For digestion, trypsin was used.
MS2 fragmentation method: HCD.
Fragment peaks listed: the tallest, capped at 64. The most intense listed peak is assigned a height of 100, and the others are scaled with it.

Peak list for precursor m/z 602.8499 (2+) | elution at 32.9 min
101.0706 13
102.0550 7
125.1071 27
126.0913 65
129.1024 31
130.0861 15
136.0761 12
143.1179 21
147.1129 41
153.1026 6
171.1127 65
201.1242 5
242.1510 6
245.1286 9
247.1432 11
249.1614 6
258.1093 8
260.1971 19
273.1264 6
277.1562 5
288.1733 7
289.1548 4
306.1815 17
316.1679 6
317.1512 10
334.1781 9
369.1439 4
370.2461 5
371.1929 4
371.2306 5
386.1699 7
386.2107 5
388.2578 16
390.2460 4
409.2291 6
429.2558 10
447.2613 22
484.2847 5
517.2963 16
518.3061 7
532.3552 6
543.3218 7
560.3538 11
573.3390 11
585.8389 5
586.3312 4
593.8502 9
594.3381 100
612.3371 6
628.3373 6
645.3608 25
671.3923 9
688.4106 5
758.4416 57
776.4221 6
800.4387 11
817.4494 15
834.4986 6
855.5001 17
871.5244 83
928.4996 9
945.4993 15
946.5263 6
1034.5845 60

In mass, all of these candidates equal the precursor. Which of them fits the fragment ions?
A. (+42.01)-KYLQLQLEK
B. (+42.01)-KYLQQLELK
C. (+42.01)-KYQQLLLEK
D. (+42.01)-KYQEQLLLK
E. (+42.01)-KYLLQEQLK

E, which is (+42.01)-KYLLQEQLK. b and y ions that find a matching peak: 9 for A, 9 for B, 5 for C, 7 for D and 16 for E.

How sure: high
Fragment matches:
147.1129  y(1) +K
260.1971  y(2) +L
388.2578  y(3) +Q
517.2963  y(4) +E
645.3608  y(5) +Q
758.4416  y(6) +L
871.5244  y(7) +L
1034.5845  y(8) +Y
171.1127  b(1) +(+42.01)-K
334.1781  b(2) +Y
447.2613  b(3) +L
560.3538  b(4) +L
688.4106  b(5) +Q
817.4494  b(6) +E
409.2291  b(6)^2
945.4993  b(7) +Q
129.1024  y(1)-H2O
130.0861  y(1)-NH3
370.2461  y(3)-H2O
371.2306  y(3)-NH3
628.3373  y(5)-NH3
316.1679  b(2)-H2O
317.1512  b(2)-NH3
429.2558  b(3)-H2O
543.3218  b(4)-NH3
143.1179  a(1)
306.1815  a(2)
593.8502  parent-H2O^2
594.3381  parent-NH3^2
242.1510  int LQ
249.1614  int YL-CO
258.1093  int QE
277.1562  int YL
371.1929  int LQE
386.1699  int QEQ
101.0706  Q immonium
102.0550  E immonium
136.0761  Y immonium